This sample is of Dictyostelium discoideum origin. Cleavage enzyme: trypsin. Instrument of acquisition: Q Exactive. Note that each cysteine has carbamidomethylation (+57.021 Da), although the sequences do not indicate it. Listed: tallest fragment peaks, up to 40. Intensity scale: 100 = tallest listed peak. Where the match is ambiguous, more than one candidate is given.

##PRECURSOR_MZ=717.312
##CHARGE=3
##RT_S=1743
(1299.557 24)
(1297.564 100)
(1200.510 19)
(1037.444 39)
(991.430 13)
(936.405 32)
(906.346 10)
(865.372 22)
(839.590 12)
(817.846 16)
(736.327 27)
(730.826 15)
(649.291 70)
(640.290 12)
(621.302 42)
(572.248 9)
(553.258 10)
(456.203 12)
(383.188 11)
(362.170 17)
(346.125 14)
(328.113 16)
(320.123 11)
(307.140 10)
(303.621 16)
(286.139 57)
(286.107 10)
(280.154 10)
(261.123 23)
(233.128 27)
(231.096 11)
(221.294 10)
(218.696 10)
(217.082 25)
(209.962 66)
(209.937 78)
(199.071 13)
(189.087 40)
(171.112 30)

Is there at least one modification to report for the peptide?
None.

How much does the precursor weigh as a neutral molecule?
It is 2148.914 Da, since (m/z − 1.00728) × 3 gives that value.

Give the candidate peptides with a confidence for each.
1. GIDTESSYPYTAEDGKECK 99%

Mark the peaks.
307.140 (y2), 621.302 (y5), 736.327 (y6), 865.372 (y7), 936.405 (y8), 1037.444 (y9), 1200.510 (y10), 1297.564 (y11), 649.291 (y11^2), 730.826 (y12^2), 817.846 (y14^2), 171.112 (b2), 286.139 (b3), 640.290 (y11-18^2), 189.087 (DT-28 internal), 199.071 (DT-18 internal), 217.082 (DT internal), 231.096 (TE internal), 233.128 (YP-28 internal), 261.123 (YP internal), 328.113 (DTE-18 internal), 346.125 (DTE internal), 362.170 (PYT internal)

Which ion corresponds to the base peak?
You are looking at y11 at m/z 1297.564, which corresponds to the last 11 residues (PYTAEDGKECK), charge 1+.